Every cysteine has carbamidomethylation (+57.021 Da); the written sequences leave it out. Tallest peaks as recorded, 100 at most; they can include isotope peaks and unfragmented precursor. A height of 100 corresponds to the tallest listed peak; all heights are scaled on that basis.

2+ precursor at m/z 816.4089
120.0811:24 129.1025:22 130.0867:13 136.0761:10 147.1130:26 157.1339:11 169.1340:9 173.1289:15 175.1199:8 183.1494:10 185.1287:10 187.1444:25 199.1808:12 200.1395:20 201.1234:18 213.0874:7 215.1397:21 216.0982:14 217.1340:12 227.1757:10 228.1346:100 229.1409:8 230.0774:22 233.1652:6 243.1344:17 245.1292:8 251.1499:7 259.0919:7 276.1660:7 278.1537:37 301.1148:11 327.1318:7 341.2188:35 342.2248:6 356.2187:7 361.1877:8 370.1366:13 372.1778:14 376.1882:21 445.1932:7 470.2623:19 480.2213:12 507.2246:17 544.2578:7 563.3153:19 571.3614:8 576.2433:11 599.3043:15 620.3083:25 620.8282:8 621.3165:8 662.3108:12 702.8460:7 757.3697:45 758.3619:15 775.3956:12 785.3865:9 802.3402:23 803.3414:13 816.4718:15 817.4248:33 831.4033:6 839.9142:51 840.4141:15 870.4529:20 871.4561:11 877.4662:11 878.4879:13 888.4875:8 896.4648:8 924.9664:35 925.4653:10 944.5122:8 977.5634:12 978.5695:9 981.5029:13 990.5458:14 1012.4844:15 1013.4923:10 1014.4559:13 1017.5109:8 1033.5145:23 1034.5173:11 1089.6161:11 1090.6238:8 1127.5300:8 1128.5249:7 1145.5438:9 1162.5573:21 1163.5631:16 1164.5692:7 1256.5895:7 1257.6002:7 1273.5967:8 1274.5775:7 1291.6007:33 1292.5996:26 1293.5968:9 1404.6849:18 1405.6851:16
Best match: (carb)-AIIEEYLHLNDMK (prob. 99%)
Molecular formula: C72H114N18O23S; Calculated mass: 1630.8025 Da; Error: +0.5 ppm; Species: Homo sapiens; Precursor neutral mass: 1630.803 Da
Fragment assignments:
b2: 228.1346
y6: 757.3697
y2: 278.1537
b3: 341.2188
y10: 1291.6007
y10 13C: 1292.5996
y1: 147.1130
y5: 620.3083
y8: 1033.5145
y1-H2O: 129.1025
y9: 1162.5573
a2: 200.1395
y7: 870.4529
b4: 470.2623
y11: 1404.6849
y4: 507.2246
y11 13C: 1405.6851
y9 13C: 1163.5631
b5: 599.3043
int IEE: 372.1778
y1-NH3: 130.0867
int HLND: 480.2213
y8 13C: 1034.5173
y7 13C: 871.4561
imm Y: 136.0761
y10 13C2: 1293.5968
y10-H2O: 1273.5967
y5 13C: 621.3165
y10-NH3: 1274.5775
y9 13C2: 1164.5692
y11++: 702.8460
int IIE: 356.2187
b3 13C: 342.2248

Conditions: Derived from Homo sapiens. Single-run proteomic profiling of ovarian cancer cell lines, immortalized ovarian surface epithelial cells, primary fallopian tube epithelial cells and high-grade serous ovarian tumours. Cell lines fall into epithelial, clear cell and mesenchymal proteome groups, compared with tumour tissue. Recorded for this sample: material: high-grade serous ovarian tumour tissue; clinical group: high-grade serous ovarian cancer. For digestion, trypsin was used. The peptide ions were fragmented by HCD.